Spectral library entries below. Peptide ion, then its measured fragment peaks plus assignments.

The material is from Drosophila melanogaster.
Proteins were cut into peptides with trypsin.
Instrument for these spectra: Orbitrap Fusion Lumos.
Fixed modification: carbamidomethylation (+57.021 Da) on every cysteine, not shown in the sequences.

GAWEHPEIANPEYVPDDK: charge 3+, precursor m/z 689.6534
173.054 37
227.101 56
240.133 47
241.117 49
243.132 65
258.143 132
262.139 67 y2
286.139 95
294.147 60
369.176 37
387.189 79
390.170 37
397.172 33
408.190 138
415.182 123
456.209 44 y4-H2O
472.718 39 y8-H2O^2
474.219 343 y4
484.206 36
502.217 42
523.261 59
530.743 34
553.259 42 b10^2
555.260 144
573.286 78 y5
581.247 96 b5
601.301 44
634.281 40
647.268 32
651.311 160
659.862 36
681.284 51
715.288 323
736.348 191 y6
750.391 154
751.377 56
807.347 63 b7
808.338 40
814.352 108
847.384 52 y7-H2O
849.444 35
865.386 83 y7
866.411 36
878.351 359
901.383 311
920.425 92 b8
921.412 44
936.479 78
947.361 42
962.440 604 y8
965.382 999
971.469 34
991.457 252 b9
1012.404 33
1030.427 184
1076.423 134
1077.465 53
1088.529 35
1094.422 674
1105.501 260 b10
1107.477 37
1207.517 47
1264.546 36
1606.568 34
Est. probability: 0.99

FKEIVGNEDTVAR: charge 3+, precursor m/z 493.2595
129.101 85
132.810 26
137.078 28
173.126 37
175.119 78 y1
183.111 60
201.123 34
215.140 54
221.128 381
229.130 53 y2-NH3
246.155 126 y2
249.123 80
271.139 50 VGN internal
276.175 41 b2
345.225 160 y3
359.205 84
386.693 177
405.209 79 b3
446.270 238 y4
458.271 999
518.289 82 b4
561.299 255 y5
602.314 117
668.280 57
672.337 83 y6-H2O
673.364 113
674.357 66
690.336 128 y6
692.364 87
772.389 117
805.417 63
861.403 122 y8
Est. probability: 0.99